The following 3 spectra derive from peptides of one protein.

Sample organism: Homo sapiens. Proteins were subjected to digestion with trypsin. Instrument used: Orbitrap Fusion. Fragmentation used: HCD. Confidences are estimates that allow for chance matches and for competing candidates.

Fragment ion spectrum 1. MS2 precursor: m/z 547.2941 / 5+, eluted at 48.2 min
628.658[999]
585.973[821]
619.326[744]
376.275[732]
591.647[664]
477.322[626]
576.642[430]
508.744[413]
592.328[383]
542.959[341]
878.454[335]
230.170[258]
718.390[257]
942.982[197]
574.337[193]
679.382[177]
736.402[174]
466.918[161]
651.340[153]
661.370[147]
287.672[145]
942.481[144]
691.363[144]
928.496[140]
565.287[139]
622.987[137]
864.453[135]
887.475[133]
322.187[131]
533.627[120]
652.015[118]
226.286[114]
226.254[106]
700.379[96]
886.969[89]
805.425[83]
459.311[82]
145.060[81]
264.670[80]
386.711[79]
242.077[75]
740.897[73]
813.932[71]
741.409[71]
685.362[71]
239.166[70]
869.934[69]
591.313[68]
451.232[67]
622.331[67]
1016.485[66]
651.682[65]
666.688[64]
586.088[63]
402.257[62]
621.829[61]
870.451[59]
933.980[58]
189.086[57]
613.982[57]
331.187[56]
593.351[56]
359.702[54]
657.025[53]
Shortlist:
* [TMT6plex]-RQEEEDLLRVEEQLGSDTK[TMT6plex] (99%)
Explained peaks:
628.658[999] (b13^3+)
585.973[821] (b12^3+)
619.326[744] (none)
376.275[732] (y1)
591.647[664] (none)
477.322[626] (y2)
576.642[430] (none)
508.744[413] (b6^2+)
592.328[383] (none)
542.959[341] (b11^3+)
878.454[335] (b12^2+)
230.170[258] (intact tag)
718.390[257] (y5-18)
942.982[197] (b13^2+ iso1)
574.337[193] (y3-18)
679.382[177] (y4)
736.402[174] (y5)
466.918[161] (b9^3+)
651.340[153] (none)
661.370[147] (y4-18)
287.672[145] (y3-18^2+)
942.481[144] (b13^2+)
691.363[144] (b9-17^2+)
928.496[140] (none)
565.287[139] (b7^2+)
622.987[137] (none)
864.453[135] (none)
887.475[133] (none)
322.187[131] (b3^2+)
533.627[120] (none)
652.015[118] (none)
226.286[114] (none)
226.254[106] (none)
700.379[96] (none)
886.969[89] (none)
805.425[83] (b11-17^2+)
459.311[82] (y2-18)
145.060[81] (int GS)
264.670[80] (none)
386.711[79] (b4^2+)
242.077[75] (none)
740.897[73] (b10-17^2+)
813.932[71] (b11^2+)
741.409[71] (none)
685.362[71] (b15^3+)
239.166[70] (y2^2+)
869.934[69] (b12-17^2+)
591.313[68] (none)
451.232[67] (b5^2+)
622.331[67] (b8^2+ iso1)
1016.485[66] (b6)
651.682[65] (none)
666.688[64] (none)
586.088[63] (none)
402.257[62] (none)
621.829[61] (b8^2+)
870.451[59] (none)
933.980[58] (b13-17^2+)
189.086[57] (none)
613.982[57] (none)
331.187[56] (y4-18^2+)
593.351[56] (none)
359.702[54] (y5-18^2+)
657.025[53] (none)

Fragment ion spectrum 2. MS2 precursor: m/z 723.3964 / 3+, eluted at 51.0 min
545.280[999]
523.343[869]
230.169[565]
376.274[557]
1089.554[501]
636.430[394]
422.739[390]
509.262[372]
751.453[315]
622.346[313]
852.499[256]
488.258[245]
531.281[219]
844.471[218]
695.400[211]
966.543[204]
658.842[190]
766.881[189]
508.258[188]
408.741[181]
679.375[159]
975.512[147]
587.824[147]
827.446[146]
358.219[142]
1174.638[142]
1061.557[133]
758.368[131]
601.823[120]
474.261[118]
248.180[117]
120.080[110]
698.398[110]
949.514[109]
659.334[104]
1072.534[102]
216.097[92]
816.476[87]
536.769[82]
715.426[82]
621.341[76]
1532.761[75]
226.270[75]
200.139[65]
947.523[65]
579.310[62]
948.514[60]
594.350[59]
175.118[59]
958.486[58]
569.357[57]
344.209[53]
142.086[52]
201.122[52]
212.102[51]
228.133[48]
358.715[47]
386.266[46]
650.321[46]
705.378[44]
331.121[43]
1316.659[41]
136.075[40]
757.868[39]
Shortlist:
* [TMT6plex]-RSLEEMNINTDIFK[TMT6plex] (99%)
Explained peaks:
545.280[999] (b7^2+)
523.343[869] (y2)
230.169[565] (intact tag)
376.274[557] (y1)
1089.554[501] (b7)
636.430[394] (y3)
422.739[390] (b5^2+)
509.262[372] (none)
751.453[315] (y4)
622.346[313] (none)
852.499[256] (y5)
488.258[245] (b6^2+)
531.281[219] (none)
844.471[218] (b5)
695.400[211] (none)
966.543[204] (y6)
658.842[190] (b9^2+)
766.881[189] (b11^2+)
508.258[188] (none)
408.741[181] (none)
679.375[159] (none)
975.512[147] (b6)
587.824[147] (none)
827.446[146] (b5-17)
358.219[142] (b4^2+)
1174.638[142] (none)
1061.557[133] (a7)
758.368[131] (b11-17^2+)
601.823[120] (b8^2+)
474.261[118] (none)
248.180[117] (none)
120.080[110] (immonium F)
698.398[110] (b4-17)
949.514[109] (y6-17)
659.334[104] (none)
1072.534[102] (b7-17)
216.097[92] (int NT)
816.476[87] (a5)
536.769[82] (b7-17^2+)
715.426[82] (b4)
621.341[76] (none)
1532.761[75] (b11)
226.270[75] (none)
200.139[65] (int NI-28)
947.523[65] (none)
579.310[62] (none)
948.514[60] (none)
594.350[59] (none)
175.118[59] (none)
958.486[58] (b6-17)
569.357[57] (b3-17)
344.209[53] (none)
142.086[52] (none)
201.122[52] (int SL)
212.102[51] (none)
228.133[48] (int NI)
358.715[47] (none)
386.266[46] (b1)
650.321[46] (none)
705.378[44] (none)
331.121[43] (none)
1316.659[41] (none)
136.075[40] (none)
757.868[39] (b11-18^2+)

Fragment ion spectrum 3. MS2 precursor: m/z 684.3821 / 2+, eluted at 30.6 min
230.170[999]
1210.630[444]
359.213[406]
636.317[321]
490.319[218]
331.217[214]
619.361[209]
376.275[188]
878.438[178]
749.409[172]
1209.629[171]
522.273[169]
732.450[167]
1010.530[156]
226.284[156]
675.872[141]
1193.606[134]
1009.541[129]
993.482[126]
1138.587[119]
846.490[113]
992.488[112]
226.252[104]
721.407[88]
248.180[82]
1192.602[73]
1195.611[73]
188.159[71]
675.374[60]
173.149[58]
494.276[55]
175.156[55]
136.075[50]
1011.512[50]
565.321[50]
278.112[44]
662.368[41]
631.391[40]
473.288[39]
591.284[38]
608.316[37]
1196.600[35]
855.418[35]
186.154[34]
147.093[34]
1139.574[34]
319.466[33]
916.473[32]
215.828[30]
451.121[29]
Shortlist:
* [TMT6plex]-EYNIENK[TMT6plex] (99%)
Explained peaks:
230.170[999] (intact tag)
1210.630[444] (none)
359.213[406] (b1)
636.317[321] (b3)
490.319[218] (y2)
331.217[214] (a1)
619.361[209] (y3)
376.275[188] (y1)
878.438[178] (b5)
749.409[172] (b4)
1209.629[171] (none)
522.273[169] (b2)
732.450[167] (y4)
1010.530[156] (none)
226.284[156] (none)
675.872[141] (parent-17^2+)
1193.606[134] (none)
1009.541[129] (y6)
993.482[126] (none)
1138.587[119] (none)
846.490[113] (y5)
992.488[112] (b6)
226.252[104] (none)
721.407[88] (a4)
248.180[82] (none)
1192.602[73] (none)
1195.611[73] (none)
188.159[71] (none)
675.374[60] (parent-18^2+)
173.149[58] (none)
494.276[55] (a2)
175.156[55] (none)
136.075[50] (immonium Y)
1011.512[50] (none)
565.321[50] (none)
278.112[44] (int YN)
662.368[41] (none)
631.391[40] (none)
473.288[39] (y2-17)
591.284[38] (none)
608.316[37] (a3)
1196.600[35] (none)
855.418[35] (none)
186.154[34] (none)
147.093[34] (none)
1139.574[34] (none)
319.466[33] (none)
916.473[32] (none)
215.828[30] (none)
451.121[29] (none)

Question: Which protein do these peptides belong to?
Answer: Isoform 4 of Inhibitor of nuclear factor kappa-B kinase-interacting protein (IKBIP, Q70UQ0-4).

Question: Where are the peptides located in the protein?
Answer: RSLEEMNINTDIFK (161-174), RQEEEDLLRVEEQLGSDTK (218-236), EYNIENK (365-371).

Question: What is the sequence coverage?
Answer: In residues: 40 of 377, or 11%.